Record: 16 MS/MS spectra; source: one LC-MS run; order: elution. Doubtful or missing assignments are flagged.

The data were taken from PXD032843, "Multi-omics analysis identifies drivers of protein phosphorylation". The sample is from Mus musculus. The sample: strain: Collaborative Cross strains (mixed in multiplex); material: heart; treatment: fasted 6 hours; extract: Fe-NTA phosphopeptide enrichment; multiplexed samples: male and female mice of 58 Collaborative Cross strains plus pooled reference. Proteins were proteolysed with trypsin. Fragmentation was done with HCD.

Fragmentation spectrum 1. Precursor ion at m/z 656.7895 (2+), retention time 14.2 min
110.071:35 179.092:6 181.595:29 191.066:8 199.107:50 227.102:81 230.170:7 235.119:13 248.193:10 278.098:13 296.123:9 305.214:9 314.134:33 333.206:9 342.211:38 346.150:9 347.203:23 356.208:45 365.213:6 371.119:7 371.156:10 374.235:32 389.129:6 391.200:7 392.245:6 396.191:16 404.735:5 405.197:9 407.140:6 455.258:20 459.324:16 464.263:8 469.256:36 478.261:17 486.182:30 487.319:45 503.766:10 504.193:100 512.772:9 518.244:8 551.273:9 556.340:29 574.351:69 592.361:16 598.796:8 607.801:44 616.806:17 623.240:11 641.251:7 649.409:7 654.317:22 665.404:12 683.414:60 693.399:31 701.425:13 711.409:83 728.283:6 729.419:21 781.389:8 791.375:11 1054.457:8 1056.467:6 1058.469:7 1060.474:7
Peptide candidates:
1. (tmtpro)-S(ph)ISHPESGD, probability 99%
Molecular formula: C45[13C]7H83N12[15N]2O23P; Source protein: Acyl-coenzyme A thioesterase 11 (Acot11, Q8VHQ9); Measured neutral mass: 1311.564 Da
Fragment annotation: 110.071 [Imm-H], 191.066 [y2], 199.107 [internal PE-CO], 227.102 [internal PE], 235.119 [internal HP], 278.098 [y3], 296.123 [internal PES-H2O], 305.214 [cleaved tag], 314.134 [internal PES], 356.208 [b4-H3PO4^2+], 371.156 [internal PESG], 389.129 [y4-H2O], 396.191 [b4-H2O^2+], 404.735 [b5-H3PO4^2+], 405.197 [b4^2+], 407.140 [y4], 469.256 [b6-H3PO4^2+], 486.182 [y5-H2O], 487.319 [b2-H3PO4], 504.193 [y5], 512.772 [b7-H3PO4^2+], 518.244 [b6^2+], 574.351 [b3-H3PO4], 607.801 [precursor-H3PO4^2+], 623.240 [y6-H2O], 641.251 [y6], 654.317 [b3-H2O], 711.409 [b4-H3PO4], 728.283 [y7], 791.375 [b4-H2O]

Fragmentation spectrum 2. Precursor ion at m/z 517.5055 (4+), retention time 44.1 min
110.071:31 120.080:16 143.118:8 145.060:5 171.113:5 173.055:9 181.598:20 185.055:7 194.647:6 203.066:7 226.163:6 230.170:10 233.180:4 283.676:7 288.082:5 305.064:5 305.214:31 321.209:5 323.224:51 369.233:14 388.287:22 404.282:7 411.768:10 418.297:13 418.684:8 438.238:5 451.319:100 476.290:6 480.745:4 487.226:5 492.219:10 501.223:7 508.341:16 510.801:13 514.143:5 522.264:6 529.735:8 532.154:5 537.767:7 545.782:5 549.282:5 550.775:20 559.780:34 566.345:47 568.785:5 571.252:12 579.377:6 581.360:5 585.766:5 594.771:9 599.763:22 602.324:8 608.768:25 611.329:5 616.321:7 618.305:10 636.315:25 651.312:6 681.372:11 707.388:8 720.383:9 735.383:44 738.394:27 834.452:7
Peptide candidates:
1. (tmtpro)-HSGS(ph)TFGTGLGDDK(tmtpro), probability 50%
2. (tmtpro)-HS(ph)GSTFGTGLGDDK(tmtpro), probability 25%
3. (tmtpro)-HSGST(ph)FGTGLGDDK(tmtpro), probability 25%
The doubt is over which residue is modified.
Source protein: Nebulette (Nebl, B7ZCI2); Measured neutral mass: 2065.993 Da
Fragment annotation for the first candidate: 110.071 [Imm-H], 120.080 [Imm-F], 143.118 [internal GL-CO], 145.060 [internal SG], 171.113 [internal GL], 173.055 [internal GD], 226.163 [y1^2+], 283.676 [y2^2+], 288.082 [internal GDD], 305.214 [cleaved tag], 418.684 [b5-H2O^2+], 451.319 [y1], 480.745 [b7-H3PO4^2+], 492.219 [b6-H2O^2+], 501.223 [b6^2+], 529.735 [b7^2+], 559.780 [b9-H3PO4^2+], 566.345 [y2], 571.252 [b8-H2O^2+], 599.763 [b9-H2O^2+], 608.768 [b9^2+], 616.321 [b10-H3PO4^2+], 681.372 [y3], 720.383 [y4-H2O], 738.394 [y4], 834.452 [y5-NH3]

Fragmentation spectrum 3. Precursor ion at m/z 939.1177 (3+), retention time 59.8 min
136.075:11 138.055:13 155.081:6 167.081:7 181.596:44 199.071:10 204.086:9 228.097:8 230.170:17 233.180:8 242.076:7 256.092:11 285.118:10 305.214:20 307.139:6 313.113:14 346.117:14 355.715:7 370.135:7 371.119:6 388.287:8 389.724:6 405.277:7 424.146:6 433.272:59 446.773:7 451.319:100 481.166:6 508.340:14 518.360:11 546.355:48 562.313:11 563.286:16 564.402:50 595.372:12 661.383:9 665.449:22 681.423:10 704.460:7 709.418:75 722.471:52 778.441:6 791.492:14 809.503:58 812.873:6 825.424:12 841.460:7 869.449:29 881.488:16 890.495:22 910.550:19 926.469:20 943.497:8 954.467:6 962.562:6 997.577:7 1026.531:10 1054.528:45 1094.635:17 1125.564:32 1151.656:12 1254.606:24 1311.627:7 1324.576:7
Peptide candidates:
1. (tmtpro)-QLYC(cam)GQAEGGS(ph)EGPSTSGTLK(tmtpro), probability 99%
Molecular formula: C103[13C]14H190N27[15N]4O44PS; Source protein: Band 3 anion transport protein (Slc4a1, P04919); Measured neutral mass: 2814.331 Da
Fragment annotation: 136.075 [Imm-Y], 155.081 [internal GP], 305.214 [cleaved tag], 346.117 [internal C(cam)GQ], 405.277 [a1], 433.272 [b1], 446.773 [y6-H2O^2+], 451.319 [y1], 518.360 [a2], 546.355 [b2], 564.402 [y2], 665.449 [y3], 681.423 [a3], 704.460 [y4-H2O], 709.418 [b3], 722.471 [y4], 791.492 [y5-H2O], 809.503 [y5], 869.449 [b4], 910.550 [y6], 926.469 [b5], 997.577 [y7], 1026.531 [a6], 1054.528 [b6], 1094.635 [y8], 1125.564 [b7], 1151.656 [y9], 1254.606 [b8], 1311.627 [b9]

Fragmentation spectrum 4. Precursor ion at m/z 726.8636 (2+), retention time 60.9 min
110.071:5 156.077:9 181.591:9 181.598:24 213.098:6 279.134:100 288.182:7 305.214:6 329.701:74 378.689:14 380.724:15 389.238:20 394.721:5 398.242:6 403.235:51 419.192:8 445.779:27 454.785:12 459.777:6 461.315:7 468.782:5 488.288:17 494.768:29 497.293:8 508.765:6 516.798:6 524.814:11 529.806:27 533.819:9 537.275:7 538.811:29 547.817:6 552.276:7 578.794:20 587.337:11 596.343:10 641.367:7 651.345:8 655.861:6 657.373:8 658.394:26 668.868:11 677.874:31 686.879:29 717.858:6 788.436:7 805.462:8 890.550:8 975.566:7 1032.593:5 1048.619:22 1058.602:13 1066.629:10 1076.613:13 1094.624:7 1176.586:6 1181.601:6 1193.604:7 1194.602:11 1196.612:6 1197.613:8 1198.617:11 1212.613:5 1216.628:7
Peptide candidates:
1. (tmtpro)-RNT(ph)FIGTPY, probability 99%
Molecular formula: C57[13C]7H99N14[15N]2O20P; Measured neutral mass: 1451.713 Da
Fragment annotation: 279.134 [y2], 305.214 [cleaved tag], 403.235 [b4-H3PO4^2+], 419.192 [y4-H2O], 459.777 [b5-H3PO4^2+], 461.315 [b1], 488.288 [b6-H3PO4^2+], 508.765 [b5^2+], 537.275 [b6^2+], 538.811 [b7-H3PO4^2+], 578.794 [b7-H2O^2+], 587.337 [b8-H3PO4^2+], 658.394 [b3-H3PO4], 677.874 [precursor-H3PO4^2+], 717.858 [precursor-H2O^2+], 805.462 [b4-H3PO4], 975.566 [b6-H3PO4], 1076.613 [b7-H3PO4]

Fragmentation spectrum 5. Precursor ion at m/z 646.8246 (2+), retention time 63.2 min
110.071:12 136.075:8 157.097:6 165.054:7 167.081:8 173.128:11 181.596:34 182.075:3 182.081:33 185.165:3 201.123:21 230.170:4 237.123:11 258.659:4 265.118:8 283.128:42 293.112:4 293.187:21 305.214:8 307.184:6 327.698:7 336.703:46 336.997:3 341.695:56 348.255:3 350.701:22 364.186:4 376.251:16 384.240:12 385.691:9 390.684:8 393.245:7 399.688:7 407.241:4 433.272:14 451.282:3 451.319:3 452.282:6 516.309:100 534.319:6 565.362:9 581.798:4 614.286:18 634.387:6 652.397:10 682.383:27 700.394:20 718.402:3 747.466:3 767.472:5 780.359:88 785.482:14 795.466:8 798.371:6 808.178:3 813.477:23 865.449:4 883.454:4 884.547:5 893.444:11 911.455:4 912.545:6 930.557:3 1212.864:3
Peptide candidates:
1. (tmtpro)-AGT(ph)PSLVTY, probability 99%
Molecular formula: C49[13C]7H91N10[15N]2O20P; Source protein: Obscurin (Obscn, A2AAJ9); Measured neutral mass: 1291.635 Da
Fragment annotation: 136.075 [Imm-Y], 173.128 [internal SL-CO], 182.081 [y1], 201.123 [internal SL], 265.118 [y2-H2O], 283.128 [y2], 305.214 [cleaved tag], 348.255 [a1], 364.186 [y3-H2O], 376.251 [b1], 433.272 [b2], 516.309 [b3-H3PO4], 614.286 [b3], 700.394 [b5-H3PO4], 780.359 [b5-H2O], 798.371 [b5], 813.477 [b6-H3PO4], 883.454 [a6], 893.444 [b6-H2O], 911.455 [b6], 912.545 [b7-H3PO4]

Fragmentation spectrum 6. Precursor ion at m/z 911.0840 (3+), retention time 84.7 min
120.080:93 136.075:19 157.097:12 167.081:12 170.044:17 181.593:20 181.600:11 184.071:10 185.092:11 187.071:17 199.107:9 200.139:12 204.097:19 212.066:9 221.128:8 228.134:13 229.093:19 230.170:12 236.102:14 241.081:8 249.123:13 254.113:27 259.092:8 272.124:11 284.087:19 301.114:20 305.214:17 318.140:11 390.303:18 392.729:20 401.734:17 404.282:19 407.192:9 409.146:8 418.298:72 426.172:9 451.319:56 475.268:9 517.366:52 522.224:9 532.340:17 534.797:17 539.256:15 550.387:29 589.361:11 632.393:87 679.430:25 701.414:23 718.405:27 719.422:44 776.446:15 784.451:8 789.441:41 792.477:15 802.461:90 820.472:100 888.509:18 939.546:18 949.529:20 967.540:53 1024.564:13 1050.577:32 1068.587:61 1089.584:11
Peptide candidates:
1. (tmtpro)-LVDSTFTPSS(ph)YSSTGSNANINNA, probability 20%
2. (tmtpro)-LVDSTFTPS(ph)SYSSTGSNANINNA, probability 20%
3. (tmtpro)-LVDSTFTPSSYSS(ph)TGSNANINNA, probability 15%
4. (tmtpro)-LVDSTFTPSSYSSTGS(ph)NANINNA, probability 10%
The doubt is over which residue is modified.
Measured neutral mass: 2730.230 Da
Fragment annotation for the first candidate: 120.080 [Imm-F], 136.075 [Imm-Y], 157.097 [internal PS-CO], 167.081 [internal PS-H2O], 185.092 [internal PS], 187.071 [y2-NH3], 199.107 [internal TP], 200.139 [internal NI-CO], 204.097 [y2], 221.128 [internal TF-CO], 228.134 [internal NI], 229.093 [internal NN], 249.123 [internal TF], 301.114 [y3-NH3], 305.214 [cleaved tag], 318.140 [y3], 390.303 [a1], 418.298 [b1], 517.366 [b2], 632.393 [b3], 701.414 [b4-H2O], 719.422 [b4], 792.477 [a5], 802.461 [b5-H2O], 820.472 [b5], 939.546 [a6], 949.529 [b6-H2O], 967.540 [b6], 1050.577 [b7-H2O], 1068.587 [b7]

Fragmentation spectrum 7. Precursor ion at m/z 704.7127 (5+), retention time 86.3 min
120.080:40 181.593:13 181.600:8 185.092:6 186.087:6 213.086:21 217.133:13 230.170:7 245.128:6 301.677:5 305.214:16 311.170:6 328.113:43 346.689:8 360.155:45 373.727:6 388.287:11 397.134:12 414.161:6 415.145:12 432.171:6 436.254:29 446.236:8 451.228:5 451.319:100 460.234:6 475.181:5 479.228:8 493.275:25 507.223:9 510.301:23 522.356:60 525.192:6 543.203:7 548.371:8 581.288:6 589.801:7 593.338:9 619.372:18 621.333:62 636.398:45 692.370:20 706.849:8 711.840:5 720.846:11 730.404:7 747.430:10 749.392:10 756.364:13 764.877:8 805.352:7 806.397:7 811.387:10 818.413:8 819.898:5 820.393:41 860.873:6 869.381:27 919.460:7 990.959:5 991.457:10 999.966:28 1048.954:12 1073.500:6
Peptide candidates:
1. (tmtpro)-MGQAGS(ph)T(ph)ISN(deam)SHAQPFDFPDDSQNAK(tmtpro), probability 85%
Molecular formula: C131[13C]14H223N35[15N]4O56P2S; Source protein: Gap junction alpha-1 protein (Gja1, P23242); Measured neutral mass: 3518.527 Da
Fragment annotation: 120.080 [Imm-F], 185.092 [internal PD-CO], 186.087 [internal GQ], 213.086 [internal PD], 217.133 [internal PF-CO], 245.128 [internal PF], 305.214 [cleaved tag], 328.113 [internal PDD], 360.155 [internal PFD], 415.145 [internal PDDS], 436.254 [b1], 451.319 [y1], 475.181 [internal DFPD], 493.275 [b2], 507.223 [internal PFDF], 522.356 [y2], 543.203 [internal PDDSQ], 581.288 [y8-NH3^2+], 589.801 [y8^2+], 593.338 [a3], 619.372 [y3-NH3], 621.333 [b3], 636.398 [y3], 692.370 [b4], 711.840 [y10-H2O^2+], 720.846 [y10^2+], 747.430 [y4-NH3], 749.392 [b5], 805.352 [b13-H3PO4^2+], 818.413 [b6-H3PO4], 869.381 [b14-H3PO4^2+], 1048.954 [b17-H3PO4^2+]

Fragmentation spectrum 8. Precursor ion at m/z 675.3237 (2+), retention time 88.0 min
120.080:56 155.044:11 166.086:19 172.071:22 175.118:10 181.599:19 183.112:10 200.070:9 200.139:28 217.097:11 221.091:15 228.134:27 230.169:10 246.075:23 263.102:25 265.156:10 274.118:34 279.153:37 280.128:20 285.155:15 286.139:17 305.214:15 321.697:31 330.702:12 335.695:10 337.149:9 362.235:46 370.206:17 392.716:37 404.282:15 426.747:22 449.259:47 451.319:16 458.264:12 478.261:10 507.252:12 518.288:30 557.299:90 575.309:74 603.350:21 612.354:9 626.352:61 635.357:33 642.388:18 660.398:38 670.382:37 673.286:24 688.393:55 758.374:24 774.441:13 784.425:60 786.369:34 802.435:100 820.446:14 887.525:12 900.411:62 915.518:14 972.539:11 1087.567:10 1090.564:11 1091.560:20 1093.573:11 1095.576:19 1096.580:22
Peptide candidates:
1. (tmtpro)-GSS(ph)GLNLGNF, probability 90%
2. (tmtpro)-GS(ph)SGLNLGNF, probability 5%
The doubt is over which residue is modified.
Molecular formula: C49[13C]7H90N13[15N]2O21P; Source protein: Peptidyl-glycine alpha-amidating monooxygenase (Pam, P97467); Measured neutral mass: 1348.633 Da
Fragment annotation for the first candidate: 120.080 [Imm-F], 166.086 [y1], 263.102 [y2-NH3], 280.128 [y2], 285.155 [internal GLN], 305.214 [cleaved tag], 337.149 [y3], 362.235 [b1], 518.288 [b3-H3PO4], 575.309 [b4-H3PO4], 673.286 [b4], 688.393 [b5-H3PO4], 758.374 [a5], 786.369 [b5], 802.435 [b6-H3PO4], 900.411 [b6], 915.518 [b7-H3PO4], 972.539 [b8-H3PO4]

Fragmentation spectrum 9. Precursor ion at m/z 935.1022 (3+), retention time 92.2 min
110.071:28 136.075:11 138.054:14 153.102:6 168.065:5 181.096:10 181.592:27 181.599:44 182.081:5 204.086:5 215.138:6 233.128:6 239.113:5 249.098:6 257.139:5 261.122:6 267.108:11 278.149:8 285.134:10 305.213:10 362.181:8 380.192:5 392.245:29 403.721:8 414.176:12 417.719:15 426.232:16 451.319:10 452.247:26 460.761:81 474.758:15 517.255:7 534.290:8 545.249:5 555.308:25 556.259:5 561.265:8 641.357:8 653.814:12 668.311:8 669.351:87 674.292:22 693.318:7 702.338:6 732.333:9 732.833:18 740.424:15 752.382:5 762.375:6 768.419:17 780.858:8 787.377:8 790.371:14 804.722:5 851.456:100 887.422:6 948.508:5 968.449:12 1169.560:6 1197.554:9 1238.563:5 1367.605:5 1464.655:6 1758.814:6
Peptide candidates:
1. (tmtpro)-SYNVT(ph)PPPIEESHPYFHEIY, probability 90%
Molecular formula: C122[13C]7H181N26[15N]2O40P; Source protein: Bisphosphoglycerate mutase (Bpgm, P15327); Measured neutral mass: 2802.285 Da
Fragment annotation: 110.071 [Imm-H], 136.075 [Imm-Y], 182.081 [y1], 305.213 [cleaved tag], 362.181 [internal HEI-H2O], 380.192 [internal HEI], 392.245 [b1], 414.176 [internal FHE], 534.290 [internal PPPIE], 545.249 [internal HPYF], 555.308 [b2], 556.259 [internal PIEES], 561.265 [y4], 641.357 [a3], 669.351 [b3], 674.292 [internal PYFHE], 693.318 [internal PIEESH], 740.424 [a4], 768.419 [b4], 787.377 [internal PYFHEI], 851.456 [b5-H3PO4], 948.508 [b6-H3PO4], 968.449 [y7]

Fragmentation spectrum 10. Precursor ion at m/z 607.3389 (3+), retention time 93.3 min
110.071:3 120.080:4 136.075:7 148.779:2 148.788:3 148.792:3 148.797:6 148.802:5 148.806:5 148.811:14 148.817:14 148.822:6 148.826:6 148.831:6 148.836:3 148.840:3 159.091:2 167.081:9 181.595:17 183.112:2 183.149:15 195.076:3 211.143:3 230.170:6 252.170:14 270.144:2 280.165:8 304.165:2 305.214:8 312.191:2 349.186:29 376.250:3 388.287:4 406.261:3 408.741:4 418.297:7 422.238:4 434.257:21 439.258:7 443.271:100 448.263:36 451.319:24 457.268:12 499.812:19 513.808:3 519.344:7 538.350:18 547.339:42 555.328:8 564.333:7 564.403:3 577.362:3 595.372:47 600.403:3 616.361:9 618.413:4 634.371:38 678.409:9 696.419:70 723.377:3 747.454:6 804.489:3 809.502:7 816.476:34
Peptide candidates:
1. (tmtpro)-ELSLS(ph)PITGSK(tmtpro), probability 99%
Molecular formula: C65[13C]14H137N14[15N]4O27P; Source protein: Protein Wiz (Wiz, O88286); Measured neutral mass: 1818.995 Da
Fragment annotation: 183.149 [internal PI-CO], 211.143 [internal PI], 305.214 [cleaved tag], 312.191 [internal PIT], 406.261 [a1], 434.257 [b1], 451.319 [y1], 519.344 [a2], 538.350 [y2], 547.339 [b2], 577.362 [y3-H2O], 595.372 [y3], 616.361 [b3-H2O], 634.371 [b3], 678.409 [y4-H2O], 696.419 [y4], 747.454 [b4], 809.502 [y5], 816.476 [b5-H3PO4]

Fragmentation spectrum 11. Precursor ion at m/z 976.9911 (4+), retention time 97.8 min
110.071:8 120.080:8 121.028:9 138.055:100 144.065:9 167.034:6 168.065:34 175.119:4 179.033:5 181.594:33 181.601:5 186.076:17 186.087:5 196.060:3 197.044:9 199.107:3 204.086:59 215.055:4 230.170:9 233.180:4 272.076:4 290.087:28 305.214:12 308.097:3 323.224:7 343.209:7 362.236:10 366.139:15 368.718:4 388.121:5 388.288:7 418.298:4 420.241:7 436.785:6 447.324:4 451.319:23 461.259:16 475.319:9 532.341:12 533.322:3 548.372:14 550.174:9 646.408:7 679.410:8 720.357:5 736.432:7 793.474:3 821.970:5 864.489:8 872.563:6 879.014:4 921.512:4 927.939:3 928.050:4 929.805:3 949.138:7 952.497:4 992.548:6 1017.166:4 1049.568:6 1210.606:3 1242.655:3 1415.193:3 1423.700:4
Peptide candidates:
1. (tmtpro)-GIGFGQGAGC(cam)LSTDTGEHLGLQFQQS(ph)PK(tmtpro)PAR via the M+2 peak, probability 85%
Molecular formula: C154[13C]14H267N44[15N]4O54PS; Source protein: Cysteine and glycine-rich protein 3 (Csrp3, P50462); Measured neutral mass: 3903.935 Da (M+2 peak)
Fragment annotation: 110.071 [Imm-H], 120.080 [Imm-F], 175.119 [y1], 305.214 [cleaved tag], 343.209 [y3], 362.236 [b1], 436.785 [y5^2+], 447.324 [a2], 475.319 [b2], 532.341 [b3], 679.410 [b4], 736.432 [b5], 821.970 [y12-H3PO4^2+], 864.489 [b6], 872.563 [y5], 921.512 [b7], 992.548 [b8], 1049.568 [b9], 1423.700 [b25-H2O^2+]

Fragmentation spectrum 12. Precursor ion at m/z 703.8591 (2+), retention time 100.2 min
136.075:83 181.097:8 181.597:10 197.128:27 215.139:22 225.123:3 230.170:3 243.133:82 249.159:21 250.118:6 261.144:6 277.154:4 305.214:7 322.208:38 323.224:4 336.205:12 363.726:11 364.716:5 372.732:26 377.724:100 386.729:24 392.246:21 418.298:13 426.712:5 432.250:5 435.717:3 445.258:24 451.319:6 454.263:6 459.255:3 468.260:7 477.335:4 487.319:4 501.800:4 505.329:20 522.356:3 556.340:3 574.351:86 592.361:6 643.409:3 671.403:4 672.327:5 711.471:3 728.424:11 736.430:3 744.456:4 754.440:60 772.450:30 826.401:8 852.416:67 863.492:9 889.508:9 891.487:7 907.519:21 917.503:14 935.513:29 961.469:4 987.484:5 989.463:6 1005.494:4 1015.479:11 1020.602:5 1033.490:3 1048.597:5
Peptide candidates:
1. (tmtpro)-SLS(ph)PTYIEL, probability 99%
Molecular formula: C55[13C]7H101N10[15N]2O22P; Source protein: Titin (Ttn, A2ASS6); Measured neutral mass: 1405.704 Da
Fragment annotation: 136.075 [Imm-Y], 243.133 [y2-H2O], 249.159 [internal YI-CO], 261.144 [y2], 277.154 [internal YI], 305.214 [cleaved tag], 392.246 [b1], 477.335 [a2], 487.319 [b2-H2O], 505.329 [b2], 574.351 [b3-H3PO4], 671.403 [b4-H3PO4], 672.327 [b3], 772.450 [b5-H3PO4], 852.416 [b5-H2O], 917.503 [y8-H3PO4], 935.513 [b6-H3PO4], 1005.494 [a6], 1015.479 [y8], 1033.490 [b6], 1048.597 [b7-H3PO4]

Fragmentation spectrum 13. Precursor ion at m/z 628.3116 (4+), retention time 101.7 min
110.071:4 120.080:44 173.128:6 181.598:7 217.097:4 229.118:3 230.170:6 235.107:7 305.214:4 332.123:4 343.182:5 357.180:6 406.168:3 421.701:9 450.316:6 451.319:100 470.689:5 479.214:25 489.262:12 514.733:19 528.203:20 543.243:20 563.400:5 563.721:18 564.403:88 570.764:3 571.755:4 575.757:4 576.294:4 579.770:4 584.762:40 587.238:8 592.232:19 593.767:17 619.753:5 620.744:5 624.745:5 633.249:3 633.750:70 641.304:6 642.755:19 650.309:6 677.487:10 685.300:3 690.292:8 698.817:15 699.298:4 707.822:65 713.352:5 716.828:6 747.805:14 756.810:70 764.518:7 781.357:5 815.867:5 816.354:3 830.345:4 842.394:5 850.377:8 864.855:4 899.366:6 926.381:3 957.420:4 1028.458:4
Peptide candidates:
1. (tmtpro)-S(ph)DSHEDAGTLDFSSLLK(tmtpro), probability 95%
Molecular formula: C93[13C]14H171N22[15N]4O40P; Source protein: Myosin-binding protein C, cardiac-type (Mybpc3, Q3UIK0); Measured neutral mass: 2509.217 Da
Fragment annotation: 110.071 [Imm-H], 120.080 [Imm-F], 217.097 [internal FS-H2O], 229.118 [internal LD], 235.107 [internal FS], 305.214 [cleaved tag], 357.180 [b4-H3PO4^2+], 406.168 [b4^2+], 421.701 [b5-H3PO4^2+], 451.319 [y1], 470.689 [b5^2+], 479.214 [b6-H3PO4^2+], 489.262 [b2-H3PO4], 514.733 [b7-H3PO4^2+], 528.203 [b6^2+], 543.243 [b8-H3PO4^2+], 563.721 [b7^2+], 564.403 [y2], 576.294 [b3-H3PO4], 587.238 [b2], 592.232 [b8^2+], 593.767 [b9-H3PO4^2+], 633.750 [b9-H2O^2+], 642.755 [b9^2+], 650.309 [b10-H3PO4^2+], 677.487 [y3], 690.292 [b10-H2O^2+], 699.298 [b10^2+], 707.822 [b11-H3PO4^2+], 713.352 [b4-H3PO4], 747.805 [b11-H2O^2+], 756.810 [b11^2+], 764.518 [y4], 781.357 [b12-H3PO4^2+], 830.345 [b12^2+], 842.394 [b5-H3PO4], 864.855 [b13-H2O^2+], 957.420 [b6-H3PO4], 1028.458 [b7-H3PO4]

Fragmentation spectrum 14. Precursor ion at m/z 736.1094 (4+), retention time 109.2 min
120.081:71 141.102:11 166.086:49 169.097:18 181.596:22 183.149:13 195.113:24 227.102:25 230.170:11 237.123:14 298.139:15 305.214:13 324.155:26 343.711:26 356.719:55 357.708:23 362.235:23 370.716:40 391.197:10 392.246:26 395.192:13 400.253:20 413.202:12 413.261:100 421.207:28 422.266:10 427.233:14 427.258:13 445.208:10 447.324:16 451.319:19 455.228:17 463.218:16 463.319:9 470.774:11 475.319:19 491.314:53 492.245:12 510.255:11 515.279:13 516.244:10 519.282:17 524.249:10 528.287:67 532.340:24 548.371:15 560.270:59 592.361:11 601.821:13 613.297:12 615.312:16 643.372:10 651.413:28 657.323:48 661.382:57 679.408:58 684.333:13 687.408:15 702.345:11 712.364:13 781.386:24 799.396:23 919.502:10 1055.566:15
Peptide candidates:
1. (tmtpro)-SVTS(ph)PISDFPAPPPYSAVSPPPEAF, probability 65%
2. (tmtpro)-SVTSPISDFPAPPPYSAVS(ph)PPPEAF, probability 15%
The doubt is over which residue is modified.
Measured neutral mass: 2940.408 Da
Fragment annotation for the first candidate: 120.081 [Imm-F], 166.086 [y1], 237.123 [y2], 298.139 [internal PEA], 305.214 [cleaved tag], 324.155 [internal PPE], 392.246 [b1], 395.192 [internal PPEA], 413.202 [internal PISD], 421.207 [internal YSAV], 445.208 [y4-H2O], 455.228 [internal PPPY], 463.218 [y4], 463.319 [a2], 491.314 [b2], 492.245 [internal PPPEA], 516.244 [internal PPYSA], 560.270 [y5], 592.361 [b3], 613.297 [internal PPPYSA], 615.312 [internal PPYSAV], 657.323 [y6], 661.382 [b4-H3PO4]

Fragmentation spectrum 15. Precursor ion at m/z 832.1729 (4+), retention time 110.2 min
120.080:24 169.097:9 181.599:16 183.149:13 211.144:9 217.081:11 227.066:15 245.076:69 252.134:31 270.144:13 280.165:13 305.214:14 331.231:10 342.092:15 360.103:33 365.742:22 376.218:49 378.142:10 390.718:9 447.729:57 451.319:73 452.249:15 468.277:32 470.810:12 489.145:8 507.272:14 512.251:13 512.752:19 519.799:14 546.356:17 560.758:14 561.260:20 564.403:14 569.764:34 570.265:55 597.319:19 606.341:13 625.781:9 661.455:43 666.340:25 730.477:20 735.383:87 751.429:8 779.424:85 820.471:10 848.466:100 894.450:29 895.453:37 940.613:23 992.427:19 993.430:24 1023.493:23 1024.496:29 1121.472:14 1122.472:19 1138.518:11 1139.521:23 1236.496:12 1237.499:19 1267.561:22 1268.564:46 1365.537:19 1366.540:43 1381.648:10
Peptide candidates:
1. (tmtpro)-SDVEIPATVTAFSFEDDSAPLS(ph)PLK(tmtpro) via the M+1 peak, probability 90%
Molecular formula: C134[13C]14H233N28[15N]4O51P; Source protein: Gamma-adducin (Add3, Q9QYB5); Measured neutral mass: 3324.662 Da (M+1 peak)
Fragment annotation: 120.080 [Imm-F], 252.134 [internal PAT-H2O], 270.144 [internal PAT], 305.214 [cleaved tag], 331.231 [y3^2+], 342.092 [internal EDD-H2O], 360.103 [internal EDD], 365.742 [y4-H3PO4^2+], 378.142 [internal PLS(ph)], 451.319 [y1], 470.810 [y6-H3PO4^2+], 507.272 [b2], 519.799 [y6^2+], 564.403 [y2], 606.341 [b3], 661.455 [y3], 730.477 [y4-H3PO4], 735.383 [b4], 820.471 [a5], 848.466 [b5], 940.613 [y6-H3PO4]

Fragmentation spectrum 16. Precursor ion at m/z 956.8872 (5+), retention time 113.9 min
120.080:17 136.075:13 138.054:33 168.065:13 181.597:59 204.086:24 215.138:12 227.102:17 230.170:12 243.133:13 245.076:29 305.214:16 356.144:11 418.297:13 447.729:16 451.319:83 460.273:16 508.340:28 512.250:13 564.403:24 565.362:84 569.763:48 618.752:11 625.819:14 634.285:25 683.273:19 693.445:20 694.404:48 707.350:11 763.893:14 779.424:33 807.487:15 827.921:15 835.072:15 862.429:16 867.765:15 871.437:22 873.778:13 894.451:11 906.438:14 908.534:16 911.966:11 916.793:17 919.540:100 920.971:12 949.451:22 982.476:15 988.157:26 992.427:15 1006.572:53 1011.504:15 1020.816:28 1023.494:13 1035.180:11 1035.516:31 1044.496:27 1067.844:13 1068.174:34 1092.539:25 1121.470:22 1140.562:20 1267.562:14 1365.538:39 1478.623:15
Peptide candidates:
1. (tmtpro)-LSIMT(ph)SENHLNNSDK(tmtpro)EVDEVDAALSDLEITLEGGK(tmtpro) via the M+1 peak, probability 45%
2. (tmtpro)-LSIMTS(ph)ENHLNNSDK(tmtpro)EVDEVDAALSDLEITLEGGK(tmtpro) via the M+1 peak, probability 25%
3. (tmtpro)-LS(ph)IMTSENHLNNSDK(tmtpro)EVDEVDAALSDLEITLEGGK(tmtpro) via the M+1 peak, probability 15%
The doubt is over which residue is modified.
Source protein: Fermitin family homolog 2 (Fermt2, Q8CIB5); Measured neutral mass: 4779.400 Da (M+1 peak)
Fragment annotation for the first candidate: 305.214 [cleaved tag], 418.297 [b1], 451.319 [y1], 508.340 [y2], 565.362 [y3], 694.404 [y4], 763.893 [b11-H3PO4^2+], 807.487 [y5], 867.765 [b17^3+], 908.534 [y6], 1067.844 [b23^3+], 1068.174 [b23^3+ isotope]